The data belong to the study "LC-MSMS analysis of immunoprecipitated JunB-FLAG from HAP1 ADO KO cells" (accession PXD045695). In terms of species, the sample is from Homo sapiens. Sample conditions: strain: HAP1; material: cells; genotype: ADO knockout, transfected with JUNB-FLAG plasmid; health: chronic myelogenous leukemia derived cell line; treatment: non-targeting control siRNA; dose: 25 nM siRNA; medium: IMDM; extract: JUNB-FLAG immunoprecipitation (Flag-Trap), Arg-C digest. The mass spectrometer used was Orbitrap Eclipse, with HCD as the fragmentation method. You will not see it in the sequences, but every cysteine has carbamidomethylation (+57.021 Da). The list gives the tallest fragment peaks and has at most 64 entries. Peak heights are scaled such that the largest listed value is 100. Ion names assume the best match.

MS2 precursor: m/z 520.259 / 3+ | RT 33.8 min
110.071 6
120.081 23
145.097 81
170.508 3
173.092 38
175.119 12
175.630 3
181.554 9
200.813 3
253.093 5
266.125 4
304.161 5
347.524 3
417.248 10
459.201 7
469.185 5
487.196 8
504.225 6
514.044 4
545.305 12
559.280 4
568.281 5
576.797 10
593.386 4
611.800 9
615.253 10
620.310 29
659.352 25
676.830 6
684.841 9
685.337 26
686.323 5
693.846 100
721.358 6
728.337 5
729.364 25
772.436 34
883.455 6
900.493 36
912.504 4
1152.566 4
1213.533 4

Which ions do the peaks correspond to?
y_1 +R: 175.119
y_2 +E: 304.161
y_3 +L: 417.248
y_4 +Q: 545.305
y_5 +N: 659.352
y_6 +L: 772.436
y_7 +Q: 900.493
y_9 +DH: 1152.566
y_9^2: 576.797
y_10^2 +S: 620.310
y_11^2 +F: 693.846
y_12^2 +A: 729.364
b_2 +TA: 173.092
y_7-NH3: 883.455
y_9-NH3^2: 568.281
y_10-NH3^2: 611.800
y_11-H2O^2: 684.841
y_11-NH3^2: 685.337
a_2: 145.097
internal DH: 253.093
internal HQ: 266.125
internal FSDH: 487.196
imm. H: 110.071
imm. F: 120.081

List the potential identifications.
TAFSDHQLNQLER
Estimated probability: 0.99
Not ruled out: none in contention

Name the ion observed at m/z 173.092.
m/z 173.092: b_2, the first 2 residues (TA), charge 1+.